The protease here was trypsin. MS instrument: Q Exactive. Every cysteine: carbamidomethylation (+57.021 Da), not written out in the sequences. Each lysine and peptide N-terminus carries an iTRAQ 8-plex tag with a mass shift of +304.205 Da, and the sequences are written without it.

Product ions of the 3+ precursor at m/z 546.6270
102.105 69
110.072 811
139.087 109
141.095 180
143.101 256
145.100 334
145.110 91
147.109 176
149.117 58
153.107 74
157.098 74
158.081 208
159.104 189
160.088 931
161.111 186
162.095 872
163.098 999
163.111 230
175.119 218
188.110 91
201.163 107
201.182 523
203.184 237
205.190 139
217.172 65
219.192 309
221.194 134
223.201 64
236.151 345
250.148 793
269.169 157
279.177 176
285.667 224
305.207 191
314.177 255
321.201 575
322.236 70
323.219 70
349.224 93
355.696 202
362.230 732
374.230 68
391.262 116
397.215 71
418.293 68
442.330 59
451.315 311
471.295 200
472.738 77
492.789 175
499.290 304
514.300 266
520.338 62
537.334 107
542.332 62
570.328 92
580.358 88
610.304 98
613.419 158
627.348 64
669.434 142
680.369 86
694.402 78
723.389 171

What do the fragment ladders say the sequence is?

Precursor m/z 546.6270, charge 3+, neutral mass 1636.859 Da.

y ions: C-terminus first, starting mass water plus a proton (19.018):
y1 451.315: +432.297 = K(+304.21)
y2 580.358: +129.043 = E
y3 694.402: +114.044 = N
What remains between the final y ion and the whole peptide (MH+)? 943.46 = a gap that this step does not resolve

In the b series, reading runs from the N-terminus and begins at a proton (1.007):
b1 362.230: +361.223 = G with the terminal +304.21
b2 499.290: +137.060 = H
b3 570.328: +71.038 = A
b4 627.348: +57.020 = G

Across the two ladders, b 627.348 to the complement of y 694.402: 317.12 = a gap that could be M + W

Result: GHAG[317.12 Da]NEK, incomplete where a mass is shown.

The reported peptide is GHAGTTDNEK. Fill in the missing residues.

317.12 Da is TTD, whose residues add up to 317.122.
Total: 1636.863 Da calculated, 1636.859 Da from the precursor.

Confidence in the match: confident
Ion assignments:
110.07,immonium H
250.15,b2^2+
285.67,b3^2+
314.18,b4^2+
355.70,b5-H2O^2+
362.23,b1
451.32,y1
471.30,a2
472.74,b7^2+
499.29,b2
542.33,a3
570.33,b3
580.36,y2
627.35,b4
694.40,y3